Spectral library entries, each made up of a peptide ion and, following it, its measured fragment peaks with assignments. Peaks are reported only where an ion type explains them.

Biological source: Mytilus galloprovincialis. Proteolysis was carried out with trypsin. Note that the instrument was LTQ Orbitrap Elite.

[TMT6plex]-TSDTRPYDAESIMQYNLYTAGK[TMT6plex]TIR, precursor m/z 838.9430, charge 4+
101.072	12	immonium Q
104.053	16	immonium M
136.077	80	immonium Y
175.120	35	y1
230.172	76	intact tag
260.108	16	internal-MQ
376.153	24	internal-PYD
533.281	81	b3
773.404	21	b5-NH3
874.575	13	y6
958.592	13	y7-NH3
975.624	32	y7
1138.687	55	y8
1165.575	43	b8
1251.754	20	y9
1365.662	23	b10
1365.807	26	y10
1424.696	24	a11
1434.676	13	b11-H2O
1452.671	100	b11
1565.772	70	b12
1696.821	44	b13
1824.879	40	b14
1987.928	13	b15
Reliability: 99%